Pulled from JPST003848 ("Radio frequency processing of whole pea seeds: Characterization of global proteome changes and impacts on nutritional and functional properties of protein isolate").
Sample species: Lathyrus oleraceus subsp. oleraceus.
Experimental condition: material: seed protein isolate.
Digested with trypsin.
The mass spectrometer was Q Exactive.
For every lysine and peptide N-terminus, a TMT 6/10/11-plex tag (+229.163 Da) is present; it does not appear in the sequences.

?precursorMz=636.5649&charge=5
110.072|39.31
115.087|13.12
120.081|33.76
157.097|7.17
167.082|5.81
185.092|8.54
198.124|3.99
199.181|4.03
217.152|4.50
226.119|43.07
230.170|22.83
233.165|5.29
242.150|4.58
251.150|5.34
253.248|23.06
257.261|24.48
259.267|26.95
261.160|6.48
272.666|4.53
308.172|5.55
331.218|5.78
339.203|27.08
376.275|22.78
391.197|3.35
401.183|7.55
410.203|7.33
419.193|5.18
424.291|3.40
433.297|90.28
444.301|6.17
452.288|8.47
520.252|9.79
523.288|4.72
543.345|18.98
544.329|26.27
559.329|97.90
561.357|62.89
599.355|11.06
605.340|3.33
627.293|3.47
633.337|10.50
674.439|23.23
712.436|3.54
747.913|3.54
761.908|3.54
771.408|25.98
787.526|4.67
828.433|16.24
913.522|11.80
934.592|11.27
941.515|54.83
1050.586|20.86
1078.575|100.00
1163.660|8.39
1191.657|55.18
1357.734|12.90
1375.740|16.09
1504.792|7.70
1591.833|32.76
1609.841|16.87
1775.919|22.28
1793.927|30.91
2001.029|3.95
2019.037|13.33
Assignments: y1 +K 376.28, y2 +G 433.30, y2(2+) 217.15, y3 +Q 561.36, y4 +I 674.44, y5 +I 787.53, y6 +F 934.59, b1 +T 331.22, b2 +I 444.30, b3 +D 559.33, b5 +PN[Deamidated] 771.41, b6 +G 828.43, b7 +L 941.52, b8 +H 1078.58, b9 +L 1191.66, b11 +PS 1375.74, b12(2+) +F 761.91, b13 +S 1609.84, b15 +PS 1793.93, b17 +PQ 2019.04, y3-H2O 543.35, y3-NH3 544.33, y3-NH3(2+) 272.67, b11-H2O 1357.73, b12-H2O 1504.79, b13-H2O 1591.83, b15-H2O 1775.92, b17-H2O 2001.03, a7 913.52, a9 1163.66, PS-CO internal 157.10, PS-H2O internal 167.08, PS internal 185.09, PQ-CO internal 198.12, PQ internal 226.12, IF-CO internal 233.17, QL internal 242.15, LH internal 251.15, IF internal 261.16, GLH internal 308.17, PQL internal 339.20, PSPQ internal 410.20, PSFS internal 419.19, PQLI internal 452.29, PN[Deamidated]GLH internal 520.25, PSPQL internal 523.29, PQLIF internal 599.36, PN[Deamidated]GLHL internal 633.34, PQLIFI internal 712.44, H immonium 110.07, F immonium 120.08, cleaved tag 230.17
First choice: TIDPN[Deamidated]GLHLPSFSPSPQLIFIIQGK, secure
PTMs: deamidation on N5
Chemical formula: C143[13C]8H238N32[15N]2O40
Monoisotopic mass: 3177.7844 Da
Precursor error: +1.2 ppm
Matched intensity: 89%
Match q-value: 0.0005